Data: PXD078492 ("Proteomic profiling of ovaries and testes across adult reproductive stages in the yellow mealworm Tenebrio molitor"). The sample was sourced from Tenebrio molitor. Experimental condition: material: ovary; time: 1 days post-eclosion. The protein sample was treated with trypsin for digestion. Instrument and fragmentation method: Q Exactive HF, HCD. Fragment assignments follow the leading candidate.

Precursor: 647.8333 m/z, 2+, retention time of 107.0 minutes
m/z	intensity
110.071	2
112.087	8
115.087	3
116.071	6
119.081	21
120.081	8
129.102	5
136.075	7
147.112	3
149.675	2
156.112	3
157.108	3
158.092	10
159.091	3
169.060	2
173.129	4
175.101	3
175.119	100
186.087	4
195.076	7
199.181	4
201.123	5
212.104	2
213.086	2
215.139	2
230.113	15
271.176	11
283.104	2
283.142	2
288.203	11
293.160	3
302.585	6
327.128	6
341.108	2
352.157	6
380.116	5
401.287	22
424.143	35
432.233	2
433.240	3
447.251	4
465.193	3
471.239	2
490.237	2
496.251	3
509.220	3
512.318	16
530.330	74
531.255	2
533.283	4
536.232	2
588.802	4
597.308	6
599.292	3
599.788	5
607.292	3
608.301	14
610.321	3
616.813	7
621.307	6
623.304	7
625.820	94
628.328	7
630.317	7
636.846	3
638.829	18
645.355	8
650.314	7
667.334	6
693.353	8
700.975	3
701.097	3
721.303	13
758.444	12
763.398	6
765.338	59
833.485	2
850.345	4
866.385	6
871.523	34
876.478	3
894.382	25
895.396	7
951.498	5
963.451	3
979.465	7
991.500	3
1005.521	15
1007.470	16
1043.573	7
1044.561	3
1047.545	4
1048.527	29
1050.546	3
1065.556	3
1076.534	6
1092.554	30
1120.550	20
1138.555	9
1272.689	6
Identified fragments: 175.119 y(1) +R | 288.203 y(2) +L | 401.287 y(3) +I | 530.330 y(4) +E | 645.355 y(5) +D | 758.444 y(6) +L | 871.523 y(7) +I | 1065.556 y(9) +GD(+21.98) | 533.283 y(9)^2 | 597.308 y(10)^2 +Q | 230.113 b(2) +TQ | 424.143 b(4) +GD(+21.98) | 650.314 b(6) +IL | 765.338 b(7) +D | 894.382 b(8) +E | 1007.470 b(9) +I | 1120.550 b(10) +L | 157.108 y(1)-H2O | 158.092 y(1)-NH3 | 271.176 y(2)-NH3 | 512.318 y(4)-H2O | 628.328 y(5)-NH3 | 991.500 y(8)-NH3 | 496.251 y(8)-NH3^2 | 1047.545 y(9)-H2O | 1048.527 y(9)-NH3 | 588.802 y(10)-NH3^2 | 212.104 b(2)-H2O | 213.086 b(2)-NH3 | 866.385 a(8) | 979.465 a(9) | 1092.554 a(10) | 638.829 p-H2O^2 | 186.087 int(QG) | 112.087 immonium R-NH3
Putative peptide: TQGDILDEILR plus a sodium ion in place of a proton (+21.982 Da), site not determined, probability 0.90
Precursor neutral mass: 1293.652 Da